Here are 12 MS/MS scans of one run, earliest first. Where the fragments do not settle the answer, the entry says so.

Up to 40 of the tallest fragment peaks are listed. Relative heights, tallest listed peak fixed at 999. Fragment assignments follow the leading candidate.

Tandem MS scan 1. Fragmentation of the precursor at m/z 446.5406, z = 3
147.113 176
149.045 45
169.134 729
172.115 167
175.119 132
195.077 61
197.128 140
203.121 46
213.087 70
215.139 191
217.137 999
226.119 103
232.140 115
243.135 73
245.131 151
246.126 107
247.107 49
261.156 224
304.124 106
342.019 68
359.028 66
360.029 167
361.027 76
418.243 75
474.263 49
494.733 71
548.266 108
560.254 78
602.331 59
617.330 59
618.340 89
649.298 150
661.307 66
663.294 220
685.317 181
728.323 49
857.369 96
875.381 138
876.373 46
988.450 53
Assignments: 147.113 (y1), 246.126 (y4²⁺), 988.450 (y9), 494.733 (y9²⁺)
Best hit: FMAPGEVDTQDK - 35%; none of these - 65%
Precursor neutral mass: 1336.600 Da

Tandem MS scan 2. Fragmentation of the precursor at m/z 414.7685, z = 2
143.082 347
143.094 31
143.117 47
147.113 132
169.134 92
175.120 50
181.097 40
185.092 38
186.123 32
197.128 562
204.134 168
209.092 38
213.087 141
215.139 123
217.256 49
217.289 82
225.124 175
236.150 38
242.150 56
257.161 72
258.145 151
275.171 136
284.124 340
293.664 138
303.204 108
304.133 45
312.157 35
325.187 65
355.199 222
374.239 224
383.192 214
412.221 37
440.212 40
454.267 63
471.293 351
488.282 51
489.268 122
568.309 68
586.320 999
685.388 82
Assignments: 147.113 (y1), 204.134 (y2), 374.239 (y4), 488.282 (y5), 186.123 (y2-H2O)
Best hit: VKLNIGGK - 70%; none of these - 30%
Precursor neutral mass: 827.522 Da

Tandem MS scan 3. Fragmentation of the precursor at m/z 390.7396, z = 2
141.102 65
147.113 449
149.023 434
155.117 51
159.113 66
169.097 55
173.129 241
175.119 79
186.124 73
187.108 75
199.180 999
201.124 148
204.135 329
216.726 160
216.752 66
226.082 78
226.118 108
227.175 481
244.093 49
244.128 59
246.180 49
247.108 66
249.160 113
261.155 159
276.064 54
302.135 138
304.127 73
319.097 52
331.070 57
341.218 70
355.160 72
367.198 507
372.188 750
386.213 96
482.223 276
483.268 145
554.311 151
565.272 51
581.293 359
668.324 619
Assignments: 175.119 (y1), 386.213 (y4), 483.268 (y5), 227.175 (b2), 199.180 (a2)
Best hit: ILAPPGGR - 75%; none of these - 25%
Precursor neutral mass: 779.465 Da

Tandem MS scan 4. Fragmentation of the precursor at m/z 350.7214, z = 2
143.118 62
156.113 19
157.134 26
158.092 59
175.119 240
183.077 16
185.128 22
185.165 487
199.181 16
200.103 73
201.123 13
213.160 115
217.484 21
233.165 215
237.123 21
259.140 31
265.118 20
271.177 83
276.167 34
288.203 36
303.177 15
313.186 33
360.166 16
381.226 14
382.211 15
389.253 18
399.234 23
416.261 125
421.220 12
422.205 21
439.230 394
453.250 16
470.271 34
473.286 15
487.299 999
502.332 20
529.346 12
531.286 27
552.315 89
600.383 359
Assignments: 199.181 (a2)
Best hit: IINVGGK - 25%; none of these - 75%
Precursor neutral mass: 699.428 Da

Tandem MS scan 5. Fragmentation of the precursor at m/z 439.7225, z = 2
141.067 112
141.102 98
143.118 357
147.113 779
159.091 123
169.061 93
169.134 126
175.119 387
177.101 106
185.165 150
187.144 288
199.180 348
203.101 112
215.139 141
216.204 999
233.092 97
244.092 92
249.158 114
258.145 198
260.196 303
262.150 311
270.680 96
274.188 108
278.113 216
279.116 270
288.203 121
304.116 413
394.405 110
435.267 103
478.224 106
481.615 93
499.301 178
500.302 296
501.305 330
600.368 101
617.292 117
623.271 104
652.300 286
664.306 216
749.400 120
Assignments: 175.119 (y1), 262.150 (y2), 478.224 (y4), 664.306 (y5), 215.139 (b2), 617.292 (b5), 187.144 (a2), 159.091 (W immonium)
Best hit: LTWTDSR - 50%; none of these - 50%
Precursor neutral mass: 877.430 Da

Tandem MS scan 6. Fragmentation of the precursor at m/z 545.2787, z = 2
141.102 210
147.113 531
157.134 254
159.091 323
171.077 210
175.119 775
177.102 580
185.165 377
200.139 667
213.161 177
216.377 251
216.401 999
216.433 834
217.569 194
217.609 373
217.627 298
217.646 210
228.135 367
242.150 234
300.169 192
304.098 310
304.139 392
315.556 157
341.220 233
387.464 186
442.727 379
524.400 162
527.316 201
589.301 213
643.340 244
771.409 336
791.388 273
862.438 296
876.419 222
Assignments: none made
Best hit: no reliable match
Precursor neutral mass: 1088.543 Da

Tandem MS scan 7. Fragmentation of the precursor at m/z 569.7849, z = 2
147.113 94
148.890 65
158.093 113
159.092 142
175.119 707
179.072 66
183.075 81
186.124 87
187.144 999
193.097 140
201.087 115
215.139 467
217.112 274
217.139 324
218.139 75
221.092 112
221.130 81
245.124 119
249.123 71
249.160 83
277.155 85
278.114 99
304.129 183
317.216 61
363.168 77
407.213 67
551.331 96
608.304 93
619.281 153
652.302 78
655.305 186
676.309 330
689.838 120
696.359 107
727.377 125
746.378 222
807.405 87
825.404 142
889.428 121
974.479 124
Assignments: none made
Best hit: no confident match
Precursor neutral mass: 1137.555 Da

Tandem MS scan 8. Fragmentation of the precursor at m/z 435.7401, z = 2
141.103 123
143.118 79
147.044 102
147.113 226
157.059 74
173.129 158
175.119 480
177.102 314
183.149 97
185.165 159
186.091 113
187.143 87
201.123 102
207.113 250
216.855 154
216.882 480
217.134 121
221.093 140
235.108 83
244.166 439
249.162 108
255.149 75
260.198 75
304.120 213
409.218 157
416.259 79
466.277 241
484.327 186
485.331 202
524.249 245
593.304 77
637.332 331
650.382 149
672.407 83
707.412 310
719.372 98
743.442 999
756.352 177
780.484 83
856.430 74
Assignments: 147.113 (y1), 260.198 (y2), 707.412 (y7), 221.093 (b2)
Best hit: YGAATFIK - 75%; none of these - 25%
Precursor neutral mass: 869.466 Da

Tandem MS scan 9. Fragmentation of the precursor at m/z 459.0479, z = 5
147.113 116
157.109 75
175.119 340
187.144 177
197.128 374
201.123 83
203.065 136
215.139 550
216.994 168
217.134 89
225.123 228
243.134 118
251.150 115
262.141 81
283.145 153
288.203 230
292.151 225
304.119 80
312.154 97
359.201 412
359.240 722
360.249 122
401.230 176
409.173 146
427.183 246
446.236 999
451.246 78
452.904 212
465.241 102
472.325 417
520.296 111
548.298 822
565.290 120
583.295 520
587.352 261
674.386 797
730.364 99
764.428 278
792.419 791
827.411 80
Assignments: none made
Best hit: no confident match
Precursor neutral mass: 2290.203 Da
Seems to contain ions of: RPFFPFHSPSR, 3+, precursor 458.91. Ions: 175.119 (y1), 359.201 (y3), 401.230 (b3), 446.236 (y4), 548.298 (b4), 583.295 (y5), 730.364 (y6), 792.419 (b6), 827.411 (y7)

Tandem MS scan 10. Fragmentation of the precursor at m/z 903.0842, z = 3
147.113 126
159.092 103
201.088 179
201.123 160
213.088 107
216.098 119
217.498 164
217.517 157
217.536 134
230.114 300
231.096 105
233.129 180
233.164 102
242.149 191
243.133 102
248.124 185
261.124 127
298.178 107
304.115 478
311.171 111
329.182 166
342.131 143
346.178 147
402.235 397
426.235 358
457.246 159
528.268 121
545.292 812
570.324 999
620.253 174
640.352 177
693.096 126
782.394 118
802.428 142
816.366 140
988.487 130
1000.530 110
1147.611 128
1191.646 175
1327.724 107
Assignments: none made
Best hit: no reliable match
Precursor neutral mass: 2706.231 Da

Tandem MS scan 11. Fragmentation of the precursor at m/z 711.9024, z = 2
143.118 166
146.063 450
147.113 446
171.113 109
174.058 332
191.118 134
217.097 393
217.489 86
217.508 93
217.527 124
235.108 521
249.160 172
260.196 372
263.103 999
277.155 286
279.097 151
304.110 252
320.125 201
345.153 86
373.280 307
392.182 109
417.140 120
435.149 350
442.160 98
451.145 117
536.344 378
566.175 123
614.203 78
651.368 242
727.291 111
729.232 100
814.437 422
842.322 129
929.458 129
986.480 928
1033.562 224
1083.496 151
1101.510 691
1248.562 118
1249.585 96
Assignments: none made
Best hit: no reliable match
Precursor neutral mass: 1421.790 Da

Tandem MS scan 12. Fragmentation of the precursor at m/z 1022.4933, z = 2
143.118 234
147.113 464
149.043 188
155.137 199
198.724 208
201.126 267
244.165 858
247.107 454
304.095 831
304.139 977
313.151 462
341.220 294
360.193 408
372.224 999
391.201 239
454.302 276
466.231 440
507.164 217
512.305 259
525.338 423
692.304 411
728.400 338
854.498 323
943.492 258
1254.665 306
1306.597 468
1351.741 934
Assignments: none made
Best hit: no reliable match
Precursor neutral mass: 2042.972 Da
Seems to contain ions of: YTLPPGVDPTLVSSSLSPEGTLTVEAPLPK, 3+, precursor 1022.55. Ions: 147.113 (y1), 244.165 (y2), 454.302 (y4), 525.338 (y5), 728.400 (b7), 854.498 (y8), 1351.741 (y13)

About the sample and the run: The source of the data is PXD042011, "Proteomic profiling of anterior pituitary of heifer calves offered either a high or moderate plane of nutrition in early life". This sample is of Bos taurus origin. Sample conditions: material: anterior pituitary; treatment: high plane of nutrition; time: 21 weeks of age. Proteolysis: trypsin. MS instrument: Q Exactive HF | fragmentation: HCD.